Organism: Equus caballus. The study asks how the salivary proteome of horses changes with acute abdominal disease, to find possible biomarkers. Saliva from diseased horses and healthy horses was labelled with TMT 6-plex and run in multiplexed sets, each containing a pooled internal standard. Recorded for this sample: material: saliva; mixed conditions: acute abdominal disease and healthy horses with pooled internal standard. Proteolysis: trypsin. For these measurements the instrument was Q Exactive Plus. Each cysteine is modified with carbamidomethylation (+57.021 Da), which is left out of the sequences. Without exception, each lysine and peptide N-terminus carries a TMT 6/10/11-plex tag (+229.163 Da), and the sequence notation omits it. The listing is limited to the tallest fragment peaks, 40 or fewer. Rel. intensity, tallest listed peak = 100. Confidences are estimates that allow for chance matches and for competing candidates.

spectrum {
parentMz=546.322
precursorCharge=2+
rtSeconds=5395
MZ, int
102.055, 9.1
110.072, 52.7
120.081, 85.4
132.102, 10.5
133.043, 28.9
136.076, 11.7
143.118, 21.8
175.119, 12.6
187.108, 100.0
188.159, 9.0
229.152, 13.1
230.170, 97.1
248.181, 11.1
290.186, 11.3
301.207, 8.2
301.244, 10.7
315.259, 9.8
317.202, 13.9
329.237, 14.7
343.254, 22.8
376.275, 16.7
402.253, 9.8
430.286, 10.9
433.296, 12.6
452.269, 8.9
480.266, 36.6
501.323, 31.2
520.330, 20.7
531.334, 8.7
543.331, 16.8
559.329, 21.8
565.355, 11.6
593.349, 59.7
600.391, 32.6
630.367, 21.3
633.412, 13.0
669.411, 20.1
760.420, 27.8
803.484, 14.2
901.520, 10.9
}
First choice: ATVVCLIS
Chance of being right: 0.65
Annotated peaks:
imm C(cam) 133.043
cleaved tag 230.170
b1 301.207
b2 402.253
b3 501.323
b4 600.391
b5 760.420